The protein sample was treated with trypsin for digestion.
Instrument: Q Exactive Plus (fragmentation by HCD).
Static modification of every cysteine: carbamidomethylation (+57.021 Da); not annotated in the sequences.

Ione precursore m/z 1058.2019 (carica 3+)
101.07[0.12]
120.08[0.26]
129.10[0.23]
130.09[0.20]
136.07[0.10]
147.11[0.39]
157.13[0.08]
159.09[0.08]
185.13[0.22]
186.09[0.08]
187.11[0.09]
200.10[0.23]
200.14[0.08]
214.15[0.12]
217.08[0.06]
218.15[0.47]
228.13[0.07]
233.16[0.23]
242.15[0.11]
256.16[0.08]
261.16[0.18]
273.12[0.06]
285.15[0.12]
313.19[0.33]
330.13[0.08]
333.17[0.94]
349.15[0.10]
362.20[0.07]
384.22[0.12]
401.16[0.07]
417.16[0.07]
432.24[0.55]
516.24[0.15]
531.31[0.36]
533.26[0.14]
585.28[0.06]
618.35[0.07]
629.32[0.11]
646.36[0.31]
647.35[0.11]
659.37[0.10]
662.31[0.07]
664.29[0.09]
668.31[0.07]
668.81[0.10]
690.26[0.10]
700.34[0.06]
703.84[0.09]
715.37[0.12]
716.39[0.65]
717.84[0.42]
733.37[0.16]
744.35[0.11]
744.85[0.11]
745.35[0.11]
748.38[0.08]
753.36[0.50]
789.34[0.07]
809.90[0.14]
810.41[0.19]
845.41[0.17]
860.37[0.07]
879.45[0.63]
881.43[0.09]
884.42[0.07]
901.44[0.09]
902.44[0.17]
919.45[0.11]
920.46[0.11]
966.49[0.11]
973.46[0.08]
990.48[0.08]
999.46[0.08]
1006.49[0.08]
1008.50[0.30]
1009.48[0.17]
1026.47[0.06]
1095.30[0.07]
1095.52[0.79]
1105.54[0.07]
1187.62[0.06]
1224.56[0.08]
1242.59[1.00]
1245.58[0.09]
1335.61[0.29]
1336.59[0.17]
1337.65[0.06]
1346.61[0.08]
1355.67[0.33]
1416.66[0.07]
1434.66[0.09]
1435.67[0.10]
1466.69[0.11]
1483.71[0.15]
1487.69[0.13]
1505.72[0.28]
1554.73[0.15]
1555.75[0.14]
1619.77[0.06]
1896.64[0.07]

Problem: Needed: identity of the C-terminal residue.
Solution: The residue is lysine (K).

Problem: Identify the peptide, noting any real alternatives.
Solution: {"IFTGNLSWSVDDVALAQLFSEYGQVVDAK": "confident, 99%"}

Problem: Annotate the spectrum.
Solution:
* 147.11 = y1
* 218.15 = y2
* 333.17 = y3
* 432.24 = y4
* 531.31 = y5
* 659.37 = y6
* 716.39 = y7
* 879.45 = y8
* 1008.50 = y9
* 1095.52 = y10
* 1242.59 = y11
* 1355.67 = y12
* 261.16 = b2
* 362.20 = b3
* 533.26 = b5
* 646.36 = b6
* 1006.49 = b9
* 1335.61 = b12
* 1505.72 = b14
* 129.10 = y1-18
* 130.09 = y1-17
* 200.14 = y2-18
* 990.48 = y9-18
* 733.37 = y13-18^2
* 516.24 = b5-17
* 629.32 = b6-17
* 715.37 = b7-18
* 902.44 = b8-17
* 1416.66 = b13-18
* 233.16 = a2
* 618.35 = a6
* 157.13 = internal AL-28
* 185.13 = internal AL
* 186.09 = internal GQ
* 187.11 = internal SV
* 200.10 = internal AQ
* 214.15 = internal QL-28
* 217.08 = internal SE
* 228.13 = internal NL
* 242.15 = internal QL
* 256.16 = internal ALA
* 273.12 = internal TGN
* 285.15 = internal GNL
* 313.19 = internal LAQ
* 330.13 = internal VDD
* 349.15 = internal YGQ
* 384.22 = internal ALAQ
* 401.16 = internal DDVA
* 417.16 = internal SVDD
* 101.07 = Imm-Q
* 120.08 = Imm-F
* 136.07 = Imm-Y
* 159.09 = Imm-W

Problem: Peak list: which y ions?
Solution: y1, y2, y3, y4, y5, y6, y7, y8, y9, y10, y11 and y12.

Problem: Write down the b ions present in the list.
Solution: b2, b3, b5, b6, b9, b12 and b14.

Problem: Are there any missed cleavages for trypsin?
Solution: None present.

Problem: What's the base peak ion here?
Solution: m/z 1242.59: y11, the last 11 residues (FSEYGQVVDAK), charge 1+.